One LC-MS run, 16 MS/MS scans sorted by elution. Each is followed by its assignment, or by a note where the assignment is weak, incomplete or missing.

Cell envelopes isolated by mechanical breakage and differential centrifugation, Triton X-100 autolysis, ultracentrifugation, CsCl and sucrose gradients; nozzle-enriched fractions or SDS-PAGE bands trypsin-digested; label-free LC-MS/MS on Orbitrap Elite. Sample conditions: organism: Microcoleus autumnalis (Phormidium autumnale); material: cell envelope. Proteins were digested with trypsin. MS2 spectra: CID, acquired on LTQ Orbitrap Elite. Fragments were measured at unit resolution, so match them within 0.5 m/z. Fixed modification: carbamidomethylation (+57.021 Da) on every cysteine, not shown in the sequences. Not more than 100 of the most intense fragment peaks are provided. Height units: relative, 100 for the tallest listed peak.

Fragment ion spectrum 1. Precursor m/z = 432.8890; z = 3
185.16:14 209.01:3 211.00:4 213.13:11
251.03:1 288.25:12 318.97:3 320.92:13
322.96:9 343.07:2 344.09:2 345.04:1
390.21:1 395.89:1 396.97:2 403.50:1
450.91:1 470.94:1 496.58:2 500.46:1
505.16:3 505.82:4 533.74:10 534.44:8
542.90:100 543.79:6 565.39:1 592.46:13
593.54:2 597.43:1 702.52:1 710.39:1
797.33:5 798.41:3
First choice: LVGSHTDSPN(+0.98)LR [0.99]
Intensity explained: 69%
Assignments: y(2) (288.25) | y(10)++ (542.90) | y(11)++ (592.46) | b(2) (213.13) | b(8) (797.33) | y(10)-H2O++ (533.74) | a(2) (185.16) | b(8) M+1 (798.41)

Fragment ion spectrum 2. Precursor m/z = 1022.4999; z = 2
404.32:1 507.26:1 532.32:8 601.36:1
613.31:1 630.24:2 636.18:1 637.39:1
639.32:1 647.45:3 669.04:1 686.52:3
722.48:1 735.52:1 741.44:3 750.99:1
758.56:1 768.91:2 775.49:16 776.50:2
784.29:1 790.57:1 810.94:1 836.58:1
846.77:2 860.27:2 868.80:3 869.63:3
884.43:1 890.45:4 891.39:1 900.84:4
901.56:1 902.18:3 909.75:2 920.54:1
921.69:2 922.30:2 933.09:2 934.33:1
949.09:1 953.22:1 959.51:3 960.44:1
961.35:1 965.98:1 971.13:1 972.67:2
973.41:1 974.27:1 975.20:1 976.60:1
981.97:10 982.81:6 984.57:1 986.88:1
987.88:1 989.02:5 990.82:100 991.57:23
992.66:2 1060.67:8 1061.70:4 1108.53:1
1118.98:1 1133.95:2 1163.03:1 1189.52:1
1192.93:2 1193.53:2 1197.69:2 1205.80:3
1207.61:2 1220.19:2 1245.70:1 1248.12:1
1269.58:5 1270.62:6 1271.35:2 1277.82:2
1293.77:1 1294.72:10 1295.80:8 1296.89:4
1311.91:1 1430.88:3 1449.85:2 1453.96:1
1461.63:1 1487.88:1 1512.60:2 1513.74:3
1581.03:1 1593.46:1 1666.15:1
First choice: ILW(+31.99)TGM(+15.99)PHGLDKDQTQR [0.85]
Intensity explained: 21%
Assignments: y(4) (532.32) | y(5) (647.45) | y(6) (775.49) | y(7) (890.45) | y(9) (1060.67) | y(11) (1294.72) | y(15)++ (909.75) | b(11) (1269.58) | y(11)-NH3 (1277.82) | y(6) M+1 (776.50) | y(7) M+1 (891.39) | y(9) M+1 (1061.70) | y(11) M+1 (1295.80)

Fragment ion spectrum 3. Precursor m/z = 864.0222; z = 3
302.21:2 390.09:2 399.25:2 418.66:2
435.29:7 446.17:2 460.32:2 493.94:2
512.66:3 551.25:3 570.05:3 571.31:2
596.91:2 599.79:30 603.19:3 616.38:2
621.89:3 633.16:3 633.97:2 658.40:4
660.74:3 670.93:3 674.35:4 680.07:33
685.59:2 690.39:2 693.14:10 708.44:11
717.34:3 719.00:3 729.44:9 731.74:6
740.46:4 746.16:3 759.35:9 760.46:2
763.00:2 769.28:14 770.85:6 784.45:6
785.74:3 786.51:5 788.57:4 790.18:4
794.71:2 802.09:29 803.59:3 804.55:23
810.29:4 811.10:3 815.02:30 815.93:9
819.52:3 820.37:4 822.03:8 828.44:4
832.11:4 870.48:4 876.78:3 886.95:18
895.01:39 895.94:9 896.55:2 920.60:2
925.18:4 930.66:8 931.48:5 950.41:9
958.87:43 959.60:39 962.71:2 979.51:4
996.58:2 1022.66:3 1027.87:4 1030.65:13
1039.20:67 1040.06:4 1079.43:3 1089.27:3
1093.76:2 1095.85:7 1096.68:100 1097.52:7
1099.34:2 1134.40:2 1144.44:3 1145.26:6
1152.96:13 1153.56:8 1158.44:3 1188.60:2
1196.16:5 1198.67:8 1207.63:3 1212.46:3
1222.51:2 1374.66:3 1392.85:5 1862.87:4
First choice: ADVLN(+0.98)CGACGNVCPDVQTCHEGR [0.98]
Intensity explained: 54%
Assignments: y(6) (759.35) | y(10)++ (599.79) | y(11)++ (680.07) | y(12)++ (729.44) | y(14)++ (815.02) | y(15)++ (895.01) | y(16)++ (930.66) | y(17)++ (958.87) | y(18)++ (1039.20) | y(18)+++ (693.14) | y(19)++ (1096.68) | y(20)++ (1152.96) | y(20)+++ (769.28) | b(4) (399.25) | b(6) (674.35) | y(18)-NH3++ (1030.65) | b(8) or y(21)+++ (802.09) | y(6) M+1 (760.46)

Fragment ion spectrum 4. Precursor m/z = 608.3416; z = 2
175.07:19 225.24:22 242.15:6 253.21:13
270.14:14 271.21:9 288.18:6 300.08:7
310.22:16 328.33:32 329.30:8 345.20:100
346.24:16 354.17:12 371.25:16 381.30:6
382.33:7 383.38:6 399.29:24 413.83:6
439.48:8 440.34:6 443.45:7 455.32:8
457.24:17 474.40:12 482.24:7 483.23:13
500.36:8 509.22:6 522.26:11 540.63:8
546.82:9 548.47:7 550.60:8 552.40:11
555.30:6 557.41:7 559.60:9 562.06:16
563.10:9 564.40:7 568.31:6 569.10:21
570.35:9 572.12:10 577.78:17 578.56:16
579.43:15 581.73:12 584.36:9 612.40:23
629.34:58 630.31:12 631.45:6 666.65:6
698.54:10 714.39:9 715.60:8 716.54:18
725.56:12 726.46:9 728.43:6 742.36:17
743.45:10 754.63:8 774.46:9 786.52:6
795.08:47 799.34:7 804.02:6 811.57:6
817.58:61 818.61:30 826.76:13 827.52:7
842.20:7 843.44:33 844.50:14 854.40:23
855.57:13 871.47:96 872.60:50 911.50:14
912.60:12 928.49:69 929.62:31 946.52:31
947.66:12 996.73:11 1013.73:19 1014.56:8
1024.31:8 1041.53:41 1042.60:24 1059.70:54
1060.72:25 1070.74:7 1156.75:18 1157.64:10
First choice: RLETELEGLR [0.99]
Intensity explained: 56%
Assignments: y(1) (175.07) | y(2) (288.18) | y(3) (345.20) | y(6) (716.54) | y(7) (817.58) | y(8) (946.52) | y(9) (1059.70) | b(2) (270.14) | b(3) (399.29) | b(4) (500.36) | b(5) (629.34) | b(6) (742.36) | b(7) (871.47) | b(8) (928.49) | b(9) (1041.53) | y(4)-NH3 (457.24) | b(2)-NH3 (253.21) | b(3)-H2O (381.30) | b(3)-NH3 (382.33) | b(4)-H2O (482.24) | b(4)-NH3 (483.23) | b(5)-NH3 (612.40) | b(7)-NH3 (854.40) | b(8)-NH3 (911.50) | a(2) (242.15) | a(3) (371.25) | a(6) (714.39) | b(5) M+1 (630.31) | b(6) M+1 (743.45) | y(7) M+1 (818.61) | b(7)-NH3 M+1 (855.57) | b(7) M+1 (872.60) | b(8) M+1 (929.62) | y(8) M+1 (947.66) | y(9) M+1 (1060.72)

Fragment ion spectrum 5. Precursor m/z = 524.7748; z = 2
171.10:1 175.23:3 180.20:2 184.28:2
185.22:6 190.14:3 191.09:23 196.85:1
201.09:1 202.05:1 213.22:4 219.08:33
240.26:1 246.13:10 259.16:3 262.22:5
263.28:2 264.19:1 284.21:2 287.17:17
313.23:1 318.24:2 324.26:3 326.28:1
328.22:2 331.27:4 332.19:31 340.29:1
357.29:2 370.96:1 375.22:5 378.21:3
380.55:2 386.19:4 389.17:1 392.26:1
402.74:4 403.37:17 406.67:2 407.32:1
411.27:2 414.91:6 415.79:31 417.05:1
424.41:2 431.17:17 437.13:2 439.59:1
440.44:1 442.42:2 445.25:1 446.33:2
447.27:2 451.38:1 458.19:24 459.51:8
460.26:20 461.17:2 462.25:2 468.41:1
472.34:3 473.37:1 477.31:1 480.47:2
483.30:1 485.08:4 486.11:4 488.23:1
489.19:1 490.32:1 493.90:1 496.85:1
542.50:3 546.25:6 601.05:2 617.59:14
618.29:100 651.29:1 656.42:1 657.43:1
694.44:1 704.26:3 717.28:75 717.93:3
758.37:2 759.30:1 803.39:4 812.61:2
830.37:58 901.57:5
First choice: FALVDQQ(+0.98)AR [0.98]
Intensity explained: 63%
Assignments: y(1) (175.23) | y(2) (246.13) | y(3) (375.22) | y(5) (618.29) | y(6) (717.28) | y(7) (830.37) | y(7)++ (415.79) | y(8) (901.57) | b(2) (219.08) | b(3) (332.19) | b(4) (431.17) | b(5) (546.25) | b(7) (803.39) | y(4)-NH3 (486.11) | a(2) (191.09)

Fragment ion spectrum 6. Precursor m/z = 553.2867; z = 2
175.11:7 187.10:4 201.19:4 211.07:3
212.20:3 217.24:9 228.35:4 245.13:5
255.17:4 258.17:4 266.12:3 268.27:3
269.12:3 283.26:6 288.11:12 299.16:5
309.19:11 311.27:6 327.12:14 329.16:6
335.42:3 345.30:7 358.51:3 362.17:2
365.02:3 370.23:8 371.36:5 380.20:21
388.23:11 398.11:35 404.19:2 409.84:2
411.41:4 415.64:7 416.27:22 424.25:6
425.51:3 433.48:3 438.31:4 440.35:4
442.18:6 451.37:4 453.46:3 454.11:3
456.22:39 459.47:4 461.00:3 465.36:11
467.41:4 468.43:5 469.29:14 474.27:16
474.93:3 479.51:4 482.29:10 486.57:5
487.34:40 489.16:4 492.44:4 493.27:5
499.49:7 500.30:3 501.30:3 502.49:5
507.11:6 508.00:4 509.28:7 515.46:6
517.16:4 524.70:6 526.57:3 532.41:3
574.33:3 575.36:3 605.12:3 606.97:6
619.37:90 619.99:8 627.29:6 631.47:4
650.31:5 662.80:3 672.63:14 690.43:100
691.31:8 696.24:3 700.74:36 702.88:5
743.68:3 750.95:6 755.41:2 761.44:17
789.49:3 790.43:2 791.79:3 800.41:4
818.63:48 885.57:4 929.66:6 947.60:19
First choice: SAQ(+0.98)GAASPFLR [0.99]
Intensity explained: 51%
Assignments: y(1) (175.11) | y(4) (532.41) | y(5) (619.37) | y(6) (690.43) | y(7) (761.44) | y(8) (818.63) | y(9) (947.60) | y(9)++ (474.27) | b(3) (288.11) | b(4) (345.30) | b(5) (416.27) | b(6) (487.34) | b(7) (574.33) | y(9)-H2O++ (465.36) | b(4)-H2O (327.12) | b(5)-H2O (398.11) | b(6)-H2O (469.29) | a(5) (388.23) | y(6) M+1 (691.31)

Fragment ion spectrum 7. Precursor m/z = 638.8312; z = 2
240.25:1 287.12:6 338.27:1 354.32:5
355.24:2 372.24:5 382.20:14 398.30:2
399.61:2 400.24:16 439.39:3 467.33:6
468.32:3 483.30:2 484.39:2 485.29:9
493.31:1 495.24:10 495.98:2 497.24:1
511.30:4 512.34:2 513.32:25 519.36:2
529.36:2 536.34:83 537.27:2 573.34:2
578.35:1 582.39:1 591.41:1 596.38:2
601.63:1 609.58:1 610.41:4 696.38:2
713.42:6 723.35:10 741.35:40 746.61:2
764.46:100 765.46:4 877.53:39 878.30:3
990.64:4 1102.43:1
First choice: GGGDLIEVPTYR [0.99]
Intensity explained: 86%
Assignments: y(2) (338.27) | y(4) (536.34) | y(6) (764.46) | y(7) (877.53) | y(8) (990.64) | y(11)++ (610.41) | b(4) (287.12) | b(5) (400.24) | b(6) (513.32) | b(8) (741.35) | b(5)-H2O (382.20) | b(6)-H2O (495.24) | b(8)-H2O (723.35) | a(5) (372.24) | a(6) (485.29) | a(8) (713.42) | y(4) M+1 (537.27) | y(6) M+1 (765.46)

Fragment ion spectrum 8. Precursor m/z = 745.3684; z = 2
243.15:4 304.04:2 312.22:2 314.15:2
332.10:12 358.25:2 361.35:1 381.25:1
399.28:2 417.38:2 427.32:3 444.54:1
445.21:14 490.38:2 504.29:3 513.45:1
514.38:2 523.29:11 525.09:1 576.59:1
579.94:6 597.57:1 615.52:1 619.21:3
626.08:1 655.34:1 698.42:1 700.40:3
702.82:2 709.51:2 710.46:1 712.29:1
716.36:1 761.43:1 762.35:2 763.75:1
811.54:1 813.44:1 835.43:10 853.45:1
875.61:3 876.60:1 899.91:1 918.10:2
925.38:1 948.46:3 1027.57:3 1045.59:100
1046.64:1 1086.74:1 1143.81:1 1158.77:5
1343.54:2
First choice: SDQ(+0.98)LPLTDEELTK [0.95]
Intensity explained: 74%
Assignments: y(5) (619.21) | y(7) (835.43) | y(8) (948.46) | y(9) (1045.59) | y(9)++ (523.29) | y(10) (1158.77) | y(10)++ (579.94) | b(3) (332.10) | b(4) (445.21) | y(9)-H2O (1027.57) | b(4)-H2O (427.32) | a(4) (417.38) | y(9) M+1 (1046.64)

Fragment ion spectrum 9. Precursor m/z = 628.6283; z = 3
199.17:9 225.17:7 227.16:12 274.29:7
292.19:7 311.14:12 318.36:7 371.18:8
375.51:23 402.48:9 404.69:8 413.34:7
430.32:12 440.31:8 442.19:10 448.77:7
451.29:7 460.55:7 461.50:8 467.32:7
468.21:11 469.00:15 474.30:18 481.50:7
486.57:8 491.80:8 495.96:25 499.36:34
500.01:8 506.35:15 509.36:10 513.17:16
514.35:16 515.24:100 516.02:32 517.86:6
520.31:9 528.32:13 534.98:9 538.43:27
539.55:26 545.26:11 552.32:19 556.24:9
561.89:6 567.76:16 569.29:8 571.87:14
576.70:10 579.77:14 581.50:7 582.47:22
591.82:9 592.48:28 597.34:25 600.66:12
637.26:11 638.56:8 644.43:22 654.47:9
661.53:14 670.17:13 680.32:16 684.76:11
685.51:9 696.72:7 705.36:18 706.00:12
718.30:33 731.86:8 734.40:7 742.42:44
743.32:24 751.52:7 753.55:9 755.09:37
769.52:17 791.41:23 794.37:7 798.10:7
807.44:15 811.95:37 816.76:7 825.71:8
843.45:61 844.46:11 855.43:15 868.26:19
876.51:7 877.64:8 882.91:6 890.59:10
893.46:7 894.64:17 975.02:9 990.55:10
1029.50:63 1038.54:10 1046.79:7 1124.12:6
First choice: EMACATDVAQM(+31.99)VAVLSR [0.35]
Assignments: y(4) (474.30) | y(5) (545.26) | y(6) (644.43) | y(7) (807.44) | y(8)++ (468.21) | b(13)++ (706.00) | b(14)++ (755.09) | b(15)++ (811.95) | b(16)++ (855.43) | y(5)-NH3 (528.32) | y(12)++ or b(12)-H2O++ (661.53)

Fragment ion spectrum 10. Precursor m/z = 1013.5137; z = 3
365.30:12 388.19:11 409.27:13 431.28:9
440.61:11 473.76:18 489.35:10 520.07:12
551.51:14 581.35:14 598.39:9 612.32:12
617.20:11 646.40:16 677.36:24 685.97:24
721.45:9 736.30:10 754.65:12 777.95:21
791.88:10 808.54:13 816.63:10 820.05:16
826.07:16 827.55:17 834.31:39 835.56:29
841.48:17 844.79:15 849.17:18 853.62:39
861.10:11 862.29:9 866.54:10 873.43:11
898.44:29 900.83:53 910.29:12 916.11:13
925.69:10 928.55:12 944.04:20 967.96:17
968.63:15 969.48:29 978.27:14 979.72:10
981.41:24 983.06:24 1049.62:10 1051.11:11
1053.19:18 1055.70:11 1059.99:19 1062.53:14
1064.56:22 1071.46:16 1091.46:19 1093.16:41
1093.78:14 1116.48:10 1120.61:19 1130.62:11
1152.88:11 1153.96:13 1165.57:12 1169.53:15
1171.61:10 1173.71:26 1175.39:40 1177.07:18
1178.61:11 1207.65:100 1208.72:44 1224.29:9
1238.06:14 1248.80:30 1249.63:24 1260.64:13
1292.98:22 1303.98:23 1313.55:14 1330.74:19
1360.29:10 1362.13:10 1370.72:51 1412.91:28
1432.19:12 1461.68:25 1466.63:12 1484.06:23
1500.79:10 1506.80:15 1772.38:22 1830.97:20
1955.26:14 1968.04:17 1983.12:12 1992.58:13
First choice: RLNIGEGLPVSTPGYIYPEAGGCFGIGSR with an M+1 precursor [0.90]
Intensity explained: 31%
Assignments: y(5) (489.35) | y(10) (981.41) | y(12) (1207.65) | y(13) (1370.72) | y(13)++ (685.97) | y(17)++ (900.83) | b(10) (1049.62) | b(15)++ (777.95) | b(16)++ (834.31) | b(17) (1830.97) | b(17)++ (916.11) | b(20)++ (1064.56) | b(25)++ (1303.98) | b(26)++ (1360.29) | b(8)-H2O or y(8)-H2O (835.56) | y(8) or b(8) (853.62) | y(21)++ or b(21)++ (1093.16) | y(12) M+1 (1208.72)

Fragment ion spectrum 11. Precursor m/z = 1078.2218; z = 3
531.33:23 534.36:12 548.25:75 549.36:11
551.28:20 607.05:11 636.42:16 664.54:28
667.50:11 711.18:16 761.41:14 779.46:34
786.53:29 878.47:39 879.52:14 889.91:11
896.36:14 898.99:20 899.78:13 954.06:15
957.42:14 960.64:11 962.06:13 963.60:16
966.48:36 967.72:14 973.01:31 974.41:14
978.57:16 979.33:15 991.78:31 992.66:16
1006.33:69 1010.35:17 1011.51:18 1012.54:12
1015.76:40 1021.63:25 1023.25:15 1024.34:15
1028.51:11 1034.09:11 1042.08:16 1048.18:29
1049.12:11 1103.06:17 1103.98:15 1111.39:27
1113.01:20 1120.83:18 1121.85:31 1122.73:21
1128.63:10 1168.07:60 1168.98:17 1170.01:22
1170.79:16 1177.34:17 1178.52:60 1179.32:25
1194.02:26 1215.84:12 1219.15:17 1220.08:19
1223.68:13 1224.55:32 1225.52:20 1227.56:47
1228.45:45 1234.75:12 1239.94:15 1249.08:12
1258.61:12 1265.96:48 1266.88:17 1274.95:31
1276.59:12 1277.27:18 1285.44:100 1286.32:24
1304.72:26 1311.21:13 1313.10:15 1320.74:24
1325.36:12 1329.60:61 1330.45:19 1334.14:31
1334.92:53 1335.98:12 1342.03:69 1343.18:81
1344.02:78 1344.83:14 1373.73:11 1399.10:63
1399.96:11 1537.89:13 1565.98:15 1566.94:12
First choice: VFGAVALAAFTGCATTQEAQKPETPPAVEAAK with an M+1 precursor [0.35]
Assignments: y(15) (1565.98)

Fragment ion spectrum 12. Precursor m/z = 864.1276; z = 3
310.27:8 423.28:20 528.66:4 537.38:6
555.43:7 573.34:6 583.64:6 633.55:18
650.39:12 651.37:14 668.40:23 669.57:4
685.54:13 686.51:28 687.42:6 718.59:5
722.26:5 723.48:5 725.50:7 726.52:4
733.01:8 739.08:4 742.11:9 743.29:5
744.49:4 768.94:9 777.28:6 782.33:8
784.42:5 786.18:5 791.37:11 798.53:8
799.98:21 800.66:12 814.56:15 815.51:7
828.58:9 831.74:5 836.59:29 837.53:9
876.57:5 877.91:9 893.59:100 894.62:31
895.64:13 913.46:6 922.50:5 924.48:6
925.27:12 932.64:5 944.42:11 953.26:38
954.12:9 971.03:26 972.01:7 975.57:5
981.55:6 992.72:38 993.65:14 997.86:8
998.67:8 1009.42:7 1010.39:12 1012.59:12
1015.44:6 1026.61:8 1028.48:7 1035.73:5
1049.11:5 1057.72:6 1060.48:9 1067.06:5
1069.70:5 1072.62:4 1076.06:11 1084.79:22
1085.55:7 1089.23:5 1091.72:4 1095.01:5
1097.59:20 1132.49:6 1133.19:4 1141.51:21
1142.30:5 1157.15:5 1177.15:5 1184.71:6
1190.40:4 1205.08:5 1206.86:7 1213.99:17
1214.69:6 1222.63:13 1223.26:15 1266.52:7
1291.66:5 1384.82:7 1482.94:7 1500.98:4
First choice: LTEAGTIGPSAVSVTDVVGNAEVLYK [0.99]
Intensity explained: 53%
Assignments: y(2) (310.27) | y(3) (423.28) | y(5) (651.37) | y(7) (836.59) | y(8) (893.59) | y(9) (992.72) | y(10) (1091.72) | y(11) (1206.86) | y(19)++ (953.26) | y(21)++ (1060.48) | b(6) (573.34) | b(7) (686.51) | b(11) (998.67) | b(12) (1097.59) | b(13) (1184.71) | b(15) (1384.82) | b(17)++ (799.98) | b(19)++ (877.91) | b(23)++ (1084.79) | b(24)++ (1141.51) | b(25)++ (1222.63) | y(9)-NH3 (975.57) | b(6)-H2O (555.43) | b(7)-H2O (668.40) | b(8)-H2O (725.50) | b(25)-H2O++ (1213.99) | b(14)-H2O++ or y(5)-H2O (633.55) | b(7)-H2O M+1 (669.57) | b(7) M+1 (687.42) | y(7) M+1 (837.53) | y(8) M+1 (894.62) | y(9) M+1 (993.65)

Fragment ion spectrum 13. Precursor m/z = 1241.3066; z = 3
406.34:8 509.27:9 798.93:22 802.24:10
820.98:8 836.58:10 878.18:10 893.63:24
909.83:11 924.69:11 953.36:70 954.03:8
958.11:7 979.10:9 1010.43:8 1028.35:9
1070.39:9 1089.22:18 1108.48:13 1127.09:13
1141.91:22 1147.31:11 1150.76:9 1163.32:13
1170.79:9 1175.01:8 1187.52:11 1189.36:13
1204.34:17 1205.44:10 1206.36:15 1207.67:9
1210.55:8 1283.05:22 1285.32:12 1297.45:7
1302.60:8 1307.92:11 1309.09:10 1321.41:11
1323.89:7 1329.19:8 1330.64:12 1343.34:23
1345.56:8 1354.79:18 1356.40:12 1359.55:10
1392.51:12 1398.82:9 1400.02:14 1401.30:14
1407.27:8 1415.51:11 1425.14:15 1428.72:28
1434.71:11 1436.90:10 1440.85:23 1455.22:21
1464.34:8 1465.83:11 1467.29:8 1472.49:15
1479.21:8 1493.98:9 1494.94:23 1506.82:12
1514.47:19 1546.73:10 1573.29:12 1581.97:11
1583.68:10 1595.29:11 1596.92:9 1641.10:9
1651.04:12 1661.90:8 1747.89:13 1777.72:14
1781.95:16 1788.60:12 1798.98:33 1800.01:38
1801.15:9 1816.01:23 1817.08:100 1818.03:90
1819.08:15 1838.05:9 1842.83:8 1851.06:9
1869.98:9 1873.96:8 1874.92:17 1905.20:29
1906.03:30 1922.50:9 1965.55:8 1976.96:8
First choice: N(+0.98)GDGVVGAQVSFLTEAGTIGPSAVSVTDVVGNAEVLYK [0.30] / NGDGVVGAQVSFLTEAGTIGPSAVSVTDVVGNAEVLYK with an M+1 precursor [0.05]
Assignments, assuming the first: y(7) (836.58) | y(8) (893.63) | y(14) (1493.98) | y(18)++ (924.69) | y(19) (1905.20) | y(19)++ (953.36) | b(16) (1546.73) | b(19)++ (909.83) | b(20) (1874.92) | b(30)++ (1415.51) | b(37)++ (1788.60) | y(3)-NH3 (406.34) | y(19) M+1 (1906.03)

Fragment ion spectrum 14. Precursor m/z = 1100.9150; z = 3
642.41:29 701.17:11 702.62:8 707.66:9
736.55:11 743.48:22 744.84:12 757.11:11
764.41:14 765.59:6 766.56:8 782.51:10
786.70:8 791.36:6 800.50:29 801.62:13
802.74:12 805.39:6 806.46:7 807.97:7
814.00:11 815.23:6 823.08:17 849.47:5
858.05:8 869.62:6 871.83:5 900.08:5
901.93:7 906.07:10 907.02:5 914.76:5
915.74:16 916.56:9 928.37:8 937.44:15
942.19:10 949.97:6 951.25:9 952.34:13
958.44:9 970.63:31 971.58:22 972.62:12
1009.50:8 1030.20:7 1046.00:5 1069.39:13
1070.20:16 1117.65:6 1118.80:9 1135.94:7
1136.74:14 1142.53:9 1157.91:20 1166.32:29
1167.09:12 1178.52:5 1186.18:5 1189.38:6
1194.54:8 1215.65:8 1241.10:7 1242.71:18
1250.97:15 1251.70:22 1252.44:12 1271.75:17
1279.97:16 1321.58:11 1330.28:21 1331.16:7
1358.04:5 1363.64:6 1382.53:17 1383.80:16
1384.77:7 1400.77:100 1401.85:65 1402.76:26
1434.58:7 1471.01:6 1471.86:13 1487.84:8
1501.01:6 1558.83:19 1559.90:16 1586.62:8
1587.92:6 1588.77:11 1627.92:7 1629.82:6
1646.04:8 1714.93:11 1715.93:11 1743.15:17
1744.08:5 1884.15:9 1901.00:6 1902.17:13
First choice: LPVIIHQGGN(+0.98)GADTLVGVSAPDAFGLGTPELGAR [0.25] / LPVIIHQ(+0.98)GGNGADTLVGVSAPDAFGLGTPELGAR [0.25]
Assignments, assuming the first: y(6) (642.41) | y(7) (743.48) | y(8) (800.50) | y(10) (970.63) | y(11) (1117.65) | y(14) (1400.77) | y(14)++ (701.17) | y(15) (1471.86) | y(15)++ (736.55) | y(16) (1558.83) | y(18) (1714.93) | y(18)++ (858.05) | y(27)++ (1250.97) | b(15) (1487.84) | b(18) (1743.15) | b(20) (1901.00) | b(20)++ (951.25) | b(24)++ (1166.32) | b(25)++ (1194.54) | b(27)++ (1279.97) | b(28)++ (1330.28) | y(8)-H2O (782.51) | b(20)-H2O++ (942.19) | b(19)++ or b(9) (915.74) | y(10) M+1 (971.58) | y(14) M+1 (1401.85) | y(16) M+1 (1559.90) | y(18) M+1 (1715.93) | b(18) M+1 (1744.08)

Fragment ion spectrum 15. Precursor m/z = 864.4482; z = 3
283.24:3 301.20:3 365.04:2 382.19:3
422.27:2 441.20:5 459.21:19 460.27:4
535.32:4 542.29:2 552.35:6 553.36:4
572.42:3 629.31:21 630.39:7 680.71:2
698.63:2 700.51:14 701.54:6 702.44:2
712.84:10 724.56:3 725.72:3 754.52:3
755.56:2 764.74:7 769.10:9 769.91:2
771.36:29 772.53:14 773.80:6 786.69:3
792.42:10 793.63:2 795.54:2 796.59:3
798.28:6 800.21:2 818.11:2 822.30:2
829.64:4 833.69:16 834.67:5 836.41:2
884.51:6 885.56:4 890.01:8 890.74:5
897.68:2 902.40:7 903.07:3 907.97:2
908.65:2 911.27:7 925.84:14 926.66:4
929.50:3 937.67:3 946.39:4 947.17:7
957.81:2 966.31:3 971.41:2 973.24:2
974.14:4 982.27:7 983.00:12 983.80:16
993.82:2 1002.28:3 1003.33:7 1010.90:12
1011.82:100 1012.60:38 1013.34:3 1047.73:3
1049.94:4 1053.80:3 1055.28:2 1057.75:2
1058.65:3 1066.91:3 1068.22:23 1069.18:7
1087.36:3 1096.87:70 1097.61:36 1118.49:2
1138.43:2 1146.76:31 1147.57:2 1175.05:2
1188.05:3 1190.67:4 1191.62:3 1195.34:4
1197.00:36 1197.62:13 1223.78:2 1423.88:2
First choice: no peptide assigned

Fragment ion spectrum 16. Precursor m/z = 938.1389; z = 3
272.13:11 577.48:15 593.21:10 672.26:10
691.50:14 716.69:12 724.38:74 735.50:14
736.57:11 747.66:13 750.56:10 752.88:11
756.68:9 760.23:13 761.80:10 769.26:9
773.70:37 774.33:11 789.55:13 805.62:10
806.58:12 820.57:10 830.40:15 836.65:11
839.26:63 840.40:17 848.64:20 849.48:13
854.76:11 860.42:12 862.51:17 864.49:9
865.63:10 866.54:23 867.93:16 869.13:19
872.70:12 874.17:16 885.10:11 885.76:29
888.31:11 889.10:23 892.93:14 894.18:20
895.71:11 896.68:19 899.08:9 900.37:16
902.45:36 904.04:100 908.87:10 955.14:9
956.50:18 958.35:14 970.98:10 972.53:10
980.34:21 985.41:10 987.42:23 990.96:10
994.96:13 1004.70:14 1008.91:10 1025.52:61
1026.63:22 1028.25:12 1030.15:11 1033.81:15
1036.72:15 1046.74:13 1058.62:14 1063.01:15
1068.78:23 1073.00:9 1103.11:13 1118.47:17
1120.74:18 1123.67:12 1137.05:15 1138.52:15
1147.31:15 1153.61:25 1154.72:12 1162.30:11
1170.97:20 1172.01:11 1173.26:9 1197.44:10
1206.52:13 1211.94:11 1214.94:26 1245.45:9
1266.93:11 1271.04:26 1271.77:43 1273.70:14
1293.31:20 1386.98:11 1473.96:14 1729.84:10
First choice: NLPFPSGDVQTYNIIQWDPNQLPR [0.90]
Intensity explained: 27%
Assignments: y(2) (272.13) | y(6) (724.38) | y(7) (839.26) | y(8) (1025.52) | y(9) (1153.61) | y(9)++ (577.48) | y(12)++ (747.66) | y(20)++ (1170.97) | y(22)++ (1293.31) | b(14)++ (773.70) | b(15)++ (830.40) | b(17)++ (987.42) | b(22)++ (1271.04) | b(11)-H2O (1138.52) | y(7) M+1 (840.40) | y(8) M+1 (1026.63) | y(9) M+1 (1154.72)